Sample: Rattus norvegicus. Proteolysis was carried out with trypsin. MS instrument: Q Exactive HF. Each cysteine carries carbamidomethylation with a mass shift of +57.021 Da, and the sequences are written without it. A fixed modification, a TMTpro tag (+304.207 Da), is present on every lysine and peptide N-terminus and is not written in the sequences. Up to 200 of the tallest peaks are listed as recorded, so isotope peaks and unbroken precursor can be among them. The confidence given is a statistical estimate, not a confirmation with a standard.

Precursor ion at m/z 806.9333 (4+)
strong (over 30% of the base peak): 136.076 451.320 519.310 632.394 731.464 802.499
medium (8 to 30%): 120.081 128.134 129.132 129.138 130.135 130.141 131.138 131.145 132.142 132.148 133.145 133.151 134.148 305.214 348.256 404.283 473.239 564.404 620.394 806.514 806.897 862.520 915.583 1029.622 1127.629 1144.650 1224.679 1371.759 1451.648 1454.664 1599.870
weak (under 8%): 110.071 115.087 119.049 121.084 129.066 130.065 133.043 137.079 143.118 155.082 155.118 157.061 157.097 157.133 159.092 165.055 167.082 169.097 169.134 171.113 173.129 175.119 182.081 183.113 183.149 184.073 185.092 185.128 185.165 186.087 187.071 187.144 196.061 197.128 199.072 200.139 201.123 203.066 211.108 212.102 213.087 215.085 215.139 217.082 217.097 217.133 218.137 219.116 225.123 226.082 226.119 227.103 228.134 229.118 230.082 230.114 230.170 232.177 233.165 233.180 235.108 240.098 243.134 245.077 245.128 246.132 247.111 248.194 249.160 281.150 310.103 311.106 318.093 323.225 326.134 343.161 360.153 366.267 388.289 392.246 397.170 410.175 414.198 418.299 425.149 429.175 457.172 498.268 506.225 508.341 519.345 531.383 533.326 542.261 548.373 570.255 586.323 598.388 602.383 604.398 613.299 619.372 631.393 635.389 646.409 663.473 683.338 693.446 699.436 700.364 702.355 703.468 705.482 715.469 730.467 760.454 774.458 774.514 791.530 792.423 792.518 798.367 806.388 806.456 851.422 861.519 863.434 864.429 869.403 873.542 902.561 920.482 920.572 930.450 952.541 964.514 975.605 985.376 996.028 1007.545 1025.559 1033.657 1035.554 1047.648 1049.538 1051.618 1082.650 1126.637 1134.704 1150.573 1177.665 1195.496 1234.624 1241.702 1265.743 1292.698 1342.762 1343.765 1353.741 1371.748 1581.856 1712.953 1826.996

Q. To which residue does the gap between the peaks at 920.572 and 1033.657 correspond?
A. Spacing 113.085 -> leucine or isoleucine (L/I), residue mass 113.084.

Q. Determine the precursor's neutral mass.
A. 3223.704 Da = 4 × (m/z − 1.00728).

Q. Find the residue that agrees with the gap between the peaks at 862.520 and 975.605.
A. The observed gap, 113.085, agrees with the residue mass of leucine or isoleucine (L/I), 113.084.

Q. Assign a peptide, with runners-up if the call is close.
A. LTTIELSDDFDEYIMTIEQVIK - 99%

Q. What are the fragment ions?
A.
451.32 → y1 +K
564.40 → y2 +I
663.47 → y3 +V
791.53 → y4 +Q
920.57 → y5 +E
1033.66 → y6 +I
1134.70 → y7 +T
1265.74 → y8 +M
418.30 → b1 +L
519.35 → b2 +T
620.39 → b3 +T
862.52 → b5 +IE
975.61 → b6 +L
1177.67 → b8 +SD
1292.70 → b9 +D
902.56 → y5-H2O
602.38 → b3-H2O
715.47 → b4-H2O
318.09 → int. SDD
120.08 → imm F
136.08 → imm Y
305.21 → intact tag
128.13 → tag reporter
129.13 → tag reporter
129.14 → tag reporter
130.14 → tag reporter
130.14 → tag reporter
131.14 → tag reporter
131.15 → tag reporter
132.14 → tag reporter
132.15 → tag reporter
133.15 → tag reporter
133.15 → tag reporter
134.15 → tag reporter
121.08 → imm F M+1
137.08 → imm Y M+1